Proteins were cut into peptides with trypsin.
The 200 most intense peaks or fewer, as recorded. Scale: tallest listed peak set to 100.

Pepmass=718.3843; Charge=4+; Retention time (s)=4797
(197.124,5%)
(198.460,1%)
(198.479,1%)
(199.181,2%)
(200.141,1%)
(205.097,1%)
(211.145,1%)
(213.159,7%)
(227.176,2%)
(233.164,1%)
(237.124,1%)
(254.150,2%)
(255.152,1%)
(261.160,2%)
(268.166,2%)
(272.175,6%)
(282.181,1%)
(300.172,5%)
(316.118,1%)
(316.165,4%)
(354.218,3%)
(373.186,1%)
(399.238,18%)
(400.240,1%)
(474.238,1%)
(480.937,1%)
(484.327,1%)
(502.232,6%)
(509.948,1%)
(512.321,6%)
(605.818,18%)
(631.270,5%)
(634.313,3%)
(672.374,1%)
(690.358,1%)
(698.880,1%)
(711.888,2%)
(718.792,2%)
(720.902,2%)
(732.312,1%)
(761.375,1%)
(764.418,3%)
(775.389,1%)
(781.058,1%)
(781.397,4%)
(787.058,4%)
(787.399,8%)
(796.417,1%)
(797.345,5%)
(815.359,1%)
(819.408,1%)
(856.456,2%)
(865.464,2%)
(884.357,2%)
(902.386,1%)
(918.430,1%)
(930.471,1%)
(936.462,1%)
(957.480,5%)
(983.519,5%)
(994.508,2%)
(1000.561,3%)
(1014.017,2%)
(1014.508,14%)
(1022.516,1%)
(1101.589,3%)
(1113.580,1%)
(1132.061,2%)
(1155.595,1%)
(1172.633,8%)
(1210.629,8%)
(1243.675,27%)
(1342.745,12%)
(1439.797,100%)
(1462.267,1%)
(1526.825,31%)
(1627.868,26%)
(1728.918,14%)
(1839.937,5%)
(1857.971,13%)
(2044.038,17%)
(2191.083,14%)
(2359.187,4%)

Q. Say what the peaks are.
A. 634.313 is y6; 1000.561 is y9; 1101.589 is y10; 1172.633 is y11; 1243.675 is y12; 1342.745 is y13; 1439.797 is y14; 1526.825 is y15; 1627.868 is y16; 1728.918 is y17; 1857.971 is y18; 2044.038 is y20; 1022.516 is y20^2; 2191.083 is y21; 2359.187 is y23; 787.058 is y23^3; 213.159 is b2; 399.238 is b3; 512.321 is b4; 983.519 is y9-NH3; 1155.595 is y11-NH3; 711.888 is y14-NH3^2; 856.456 is y17-NH3^2; 1839.937 is y18-H2O; 1014.017 is y20-NH3^2; 484.327 is a4; 205.097 is internal FG; 211.145 is internal LP; 268.166 is internal PVA; 272.175 is internal LW-CO; 282.181 is internal LPA; 300.172 is internal LW; 316.165 is internal PAF; 373.186 is internal PAFG; 502.232 is internal PAFGE; 631.270 is internal PAFGEE; 400.240 is b3 13C; 787.399 is y23^3 13C

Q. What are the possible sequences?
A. VLWLPAFGEETTSPVAATPIRPSTSSR (0.99)

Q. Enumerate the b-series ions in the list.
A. b2, b3 and b4.

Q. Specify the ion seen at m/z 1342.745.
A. Assignment for m/z 1342.745: y13, i.e. the last 13 residues (VAATPIRPSTSSR), charge 1+.

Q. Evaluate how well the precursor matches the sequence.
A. The calculated m/z equals 718.3816; accordingly, the error equals +3.7 ppm.

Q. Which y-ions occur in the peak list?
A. y6, y9, y10, y11, y12, y13, y14, y15, y16, y17, y18, y20, y21 and y23.